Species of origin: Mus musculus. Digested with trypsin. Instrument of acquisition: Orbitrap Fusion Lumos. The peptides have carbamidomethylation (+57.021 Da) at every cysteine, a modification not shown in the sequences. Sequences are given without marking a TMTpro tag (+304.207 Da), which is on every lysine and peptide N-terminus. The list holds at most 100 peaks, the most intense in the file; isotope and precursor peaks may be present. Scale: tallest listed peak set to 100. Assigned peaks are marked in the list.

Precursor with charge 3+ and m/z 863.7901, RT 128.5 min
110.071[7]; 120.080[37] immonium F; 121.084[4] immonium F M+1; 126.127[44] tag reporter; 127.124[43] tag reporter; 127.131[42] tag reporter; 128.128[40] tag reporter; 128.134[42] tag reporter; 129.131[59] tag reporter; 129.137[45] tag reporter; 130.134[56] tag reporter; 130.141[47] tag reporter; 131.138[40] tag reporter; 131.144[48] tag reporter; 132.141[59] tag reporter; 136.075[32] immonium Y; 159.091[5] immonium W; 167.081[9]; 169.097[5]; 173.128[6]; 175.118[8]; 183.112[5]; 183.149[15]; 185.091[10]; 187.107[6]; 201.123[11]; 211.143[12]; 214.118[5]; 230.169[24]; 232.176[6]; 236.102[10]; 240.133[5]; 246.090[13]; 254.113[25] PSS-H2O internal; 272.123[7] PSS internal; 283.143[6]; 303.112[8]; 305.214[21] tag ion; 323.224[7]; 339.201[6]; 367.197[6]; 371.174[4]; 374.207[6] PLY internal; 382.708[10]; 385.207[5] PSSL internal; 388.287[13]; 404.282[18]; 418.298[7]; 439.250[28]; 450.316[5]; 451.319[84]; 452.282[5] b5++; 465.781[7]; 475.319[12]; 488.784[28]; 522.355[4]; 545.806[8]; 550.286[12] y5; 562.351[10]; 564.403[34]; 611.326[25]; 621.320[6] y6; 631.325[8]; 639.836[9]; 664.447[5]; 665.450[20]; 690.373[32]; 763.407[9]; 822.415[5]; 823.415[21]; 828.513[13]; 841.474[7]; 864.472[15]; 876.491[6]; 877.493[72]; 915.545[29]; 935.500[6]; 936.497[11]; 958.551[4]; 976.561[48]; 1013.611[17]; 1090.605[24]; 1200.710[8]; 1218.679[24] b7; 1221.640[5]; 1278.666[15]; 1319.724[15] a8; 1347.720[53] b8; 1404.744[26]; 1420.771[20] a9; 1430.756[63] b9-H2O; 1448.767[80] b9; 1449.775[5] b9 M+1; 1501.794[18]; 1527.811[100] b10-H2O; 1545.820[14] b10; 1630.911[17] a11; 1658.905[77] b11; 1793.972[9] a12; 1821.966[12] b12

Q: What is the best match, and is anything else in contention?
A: RLETVWEETPLYFAPSSLF
Match confidence: 99%